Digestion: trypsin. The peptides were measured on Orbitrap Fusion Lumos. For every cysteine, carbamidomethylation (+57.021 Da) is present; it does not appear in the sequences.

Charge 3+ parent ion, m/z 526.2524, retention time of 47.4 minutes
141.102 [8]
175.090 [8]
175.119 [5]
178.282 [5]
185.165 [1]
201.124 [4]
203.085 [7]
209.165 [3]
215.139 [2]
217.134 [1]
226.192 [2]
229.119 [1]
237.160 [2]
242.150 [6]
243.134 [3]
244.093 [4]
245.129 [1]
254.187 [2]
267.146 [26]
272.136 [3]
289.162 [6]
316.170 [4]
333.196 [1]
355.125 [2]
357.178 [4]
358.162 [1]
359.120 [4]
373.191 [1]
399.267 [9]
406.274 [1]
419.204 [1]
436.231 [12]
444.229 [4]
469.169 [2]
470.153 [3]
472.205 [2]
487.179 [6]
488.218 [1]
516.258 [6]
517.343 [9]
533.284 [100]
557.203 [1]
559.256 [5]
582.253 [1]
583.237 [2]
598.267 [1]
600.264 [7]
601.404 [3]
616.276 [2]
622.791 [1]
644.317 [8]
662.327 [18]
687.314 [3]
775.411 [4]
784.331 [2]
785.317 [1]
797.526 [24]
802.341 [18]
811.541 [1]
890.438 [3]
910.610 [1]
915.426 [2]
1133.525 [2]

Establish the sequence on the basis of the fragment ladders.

The neutral mass of the precursor (m/z 526.2524, 3+) is 1575.735 Da.

y series, C-terminal end first, starting from the mass of water plus a proton (19.018):
y1 175.119: +156.101 = R
y2 289.162: +114.043 = N
y3 436.231: +147.069 = F
y4 533.284: +97.053 = P
y5 662.327: +129.043 = E
y6 775.411: +113.084 = L/I
y7 890.438: +115.027 = D
y(n) 1133.525: +243.087 = maybe D + Q, or E + N, or G + W; order not shown
The whole peptide (MH+) lies 443.22 above the last y ion, matching a gap that this step does not resolve

b series | from N-terminus | start H+ (1.007):
b2 203.085: +202.078 = maybe A + M, or D + S, or T + T; order not shown
b3 316.170: +113.085 = L/I
b4 444.229: +128.059 = Q
b5 559.256: +115.027 = D
b6 616.276: +57.020 = G
b7 687.314: +71.038 = A
b8 802.341: +115.027 = D
b9 915.426: +113.085 = L/I

What the steps support is [gap 202.078]LQDGADLEPFNR; they leave the rest open. L stands for leucine or isoleucine, which have the same mass.

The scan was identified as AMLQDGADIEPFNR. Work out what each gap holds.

202.078 Da is AM, whose residues add up to 202.078.
Total: 1575.735 Da calculated, 1575.735 Da from the precursor.

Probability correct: 0.99
Fragment annotation:
a2	175.090
y1	175.119
internal-DI-CO	201.124
b2	203.085
internal-IE-CO	215.139
internal-PF-CO	217.134
internal-DI	229.119
internal-LQ	242.150
internal-IE	243.134
internal-QD	244.093
internal-PF	245.129
y4++	267.146
y2-NH3	272.136
y2	289.162
b3	316.170
internal-LQD	357.178
internal-DIE	358.162
internal-DGAD	359.120
internal-MLQ	373.191
y3-NH3	419.204
y3	436.231
b4	444.229
internal-MLQD	488.218
y4-NH3	516.258
y4	533.284
b5	559.256
b6-H2O	598.267
b6	616.276
y5-H2O	644.317
y5	662.327
b7	687.314
y6	775.411
b8-H2O	784.331
b8-NH3	785.317
b8	802.341
y7	890.438
b9	915.426
y10	1133.525